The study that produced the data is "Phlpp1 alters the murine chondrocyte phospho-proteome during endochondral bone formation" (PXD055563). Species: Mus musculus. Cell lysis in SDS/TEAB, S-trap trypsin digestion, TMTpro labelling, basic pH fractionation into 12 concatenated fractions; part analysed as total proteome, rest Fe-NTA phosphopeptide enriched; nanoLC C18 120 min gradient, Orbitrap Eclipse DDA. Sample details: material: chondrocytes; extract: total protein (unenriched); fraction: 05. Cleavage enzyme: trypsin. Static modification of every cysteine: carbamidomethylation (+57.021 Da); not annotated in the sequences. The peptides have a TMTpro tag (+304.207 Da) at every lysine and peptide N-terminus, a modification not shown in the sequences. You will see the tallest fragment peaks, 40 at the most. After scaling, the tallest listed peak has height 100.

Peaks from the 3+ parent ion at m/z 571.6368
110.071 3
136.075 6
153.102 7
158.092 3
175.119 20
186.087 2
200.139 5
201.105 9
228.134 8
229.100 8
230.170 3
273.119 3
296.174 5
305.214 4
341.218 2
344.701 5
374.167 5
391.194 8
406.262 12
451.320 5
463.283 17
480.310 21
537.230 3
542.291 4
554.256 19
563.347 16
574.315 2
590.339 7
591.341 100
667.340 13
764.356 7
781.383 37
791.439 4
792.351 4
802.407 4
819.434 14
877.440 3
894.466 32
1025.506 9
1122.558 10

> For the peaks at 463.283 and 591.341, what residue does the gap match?
A residue mass of 128.059, that of glutamine (Q), matches the observed gap of 128.058.

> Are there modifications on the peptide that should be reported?
None.

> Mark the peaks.
175.119 is y1 +R, 391.194 is y3 +TD, 554.256 is y4 +Y, 667.340 is y5 +L, 781.383 is y6 +N, 894.466 is y7 +I, 1025.506 is y8 +M, 1122.558 is y9 +P, 406.262 is b1 +T, 463.283 is b2 +G, 591.341 is b3 +Q, 819.434 is b5 +PM, 158.092 is y1-NH3, 273.119 is y2-NH3, 374.167 is y3-NH3, 537.230 is y4-NH3, 764.356 is y6-NH3, 877.440 is y7-NH3, 574.315 is b3-NH3, 802.407 is b5-NH3, 563.347 is a3, 791.439 is a5, 186.087 is internal-GQ, 200.139 is internal-IN-CO, 201.105 is internal-PM-CO, 228.134 is internal-IN, 229.100 is internal-PM, 341.218 is internal-INL, 136.075 is imm. Y, 305.214 is tag ion

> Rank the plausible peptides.
TGQPMINLYTDR
Est. probability: 0.99

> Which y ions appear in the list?
y1, y3, y4, y5, y6, y7, y8 and y9.

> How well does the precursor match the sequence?
The theoretical m/z is 571.6369, which gives an error of -0.1 ppm.

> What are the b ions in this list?
b1, b2, b3 and b5.

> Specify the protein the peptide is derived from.
RNA-binding protein FUS (Fus, P56959), residues 310 to 321 (shared; other genes: 2).